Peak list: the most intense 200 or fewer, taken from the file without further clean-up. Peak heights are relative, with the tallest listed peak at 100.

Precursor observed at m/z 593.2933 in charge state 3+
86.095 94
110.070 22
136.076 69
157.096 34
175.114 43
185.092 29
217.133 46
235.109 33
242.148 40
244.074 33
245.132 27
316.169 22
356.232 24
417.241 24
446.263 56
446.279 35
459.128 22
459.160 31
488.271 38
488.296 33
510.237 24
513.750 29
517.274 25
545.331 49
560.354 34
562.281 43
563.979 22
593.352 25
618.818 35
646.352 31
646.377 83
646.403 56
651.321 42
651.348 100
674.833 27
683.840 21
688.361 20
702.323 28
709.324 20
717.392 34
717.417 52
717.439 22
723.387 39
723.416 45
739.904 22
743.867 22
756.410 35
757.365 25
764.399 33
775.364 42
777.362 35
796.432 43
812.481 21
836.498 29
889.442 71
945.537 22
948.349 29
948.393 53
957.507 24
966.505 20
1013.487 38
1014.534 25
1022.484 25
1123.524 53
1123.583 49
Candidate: IMASSPDMDLATVSALR [very strong, 99%]
PTMs: none
Chemical formula: C74H128N20O26S2
Bonds covered: 10 of 16
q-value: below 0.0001
Residues whose order the peaks leave open: I1-M2, S5-D7, S14-R17
Matched peaks:
* 86.095 = immonium L/I
* 217.133 = a2
* 245.132 = b2
* 316.169 = b3
* 446.279 = y4
* 545.331 = y5
* 646.377 = y6
* 688.361 = y13(2+)
* 702.323 = b7
* 717.417 = y7
* 889.442 = precursor(2+)
* 945.537 = y9
* 948.393 = b9

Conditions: Origin (species): Homo sapiens. Tryptic peptides from 4 µg cell lysate, injected onto 2 m monolithic silica C18 capillary column (100 µm i.d.), 8 h gradient at 500 nL/min, TripleTOF 5600. Sample details: material: induced pluripotent stem cells; strain: 32R1-P32. Proteins were digested with trypsin. Instrument: TripleTOF 5600.